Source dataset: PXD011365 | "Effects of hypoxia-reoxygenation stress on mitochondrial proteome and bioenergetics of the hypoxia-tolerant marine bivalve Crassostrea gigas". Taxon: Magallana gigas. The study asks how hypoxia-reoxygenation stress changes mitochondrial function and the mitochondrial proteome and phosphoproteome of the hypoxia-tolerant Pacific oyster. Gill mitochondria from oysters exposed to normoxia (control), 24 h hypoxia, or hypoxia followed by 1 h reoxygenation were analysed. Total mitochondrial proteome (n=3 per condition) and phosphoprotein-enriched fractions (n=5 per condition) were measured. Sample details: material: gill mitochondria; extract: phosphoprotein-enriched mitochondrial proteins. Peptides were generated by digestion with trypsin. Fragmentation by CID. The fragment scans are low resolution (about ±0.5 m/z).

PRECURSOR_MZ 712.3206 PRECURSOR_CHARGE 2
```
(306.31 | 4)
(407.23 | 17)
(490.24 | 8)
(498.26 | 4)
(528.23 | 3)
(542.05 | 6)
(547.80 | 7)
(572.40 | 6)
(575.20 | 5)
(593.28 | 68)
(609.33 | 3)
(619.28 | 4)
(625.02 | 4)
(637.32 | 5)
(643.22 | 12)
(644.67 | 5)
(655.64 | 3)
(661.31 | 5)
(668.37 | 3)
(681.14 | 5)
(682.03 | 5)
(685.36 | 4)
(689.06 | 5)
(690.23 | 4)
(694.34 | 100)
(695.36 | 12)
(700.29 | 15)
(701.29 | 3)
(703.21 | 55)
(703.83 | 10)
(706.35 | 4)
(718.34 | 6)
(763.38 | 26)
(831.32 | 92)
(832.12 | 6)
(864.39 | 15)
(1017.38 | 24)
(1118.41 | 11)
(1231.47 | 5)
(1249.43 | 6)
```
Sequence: [-17.0265]-QMESTTGIWTMR - very high
Modified residues: cyclisation to pyroglutamate on the N-terminus | Theoretical neutral mass: 1422.6272 Da | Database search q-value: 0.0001 | Measured neutral mass: 1422.627 Da
Marked peaks:
ion	m/z
y2	306.31
y3	407.23
y4	593.28
y5	706.35
y6	763.38
y7	864.39
b6	661.31
b7	718.34
b8	831.32
b9	1017.38
b10	1118.41
b11	1249.43
y4-H2O	575.20
b5-H2O	542.05
b6-H2O	643.22
b7-H2O	700.29
b11-H2O	1231.47
precursor-H2O(2+)	703.21
b8 13C	832.12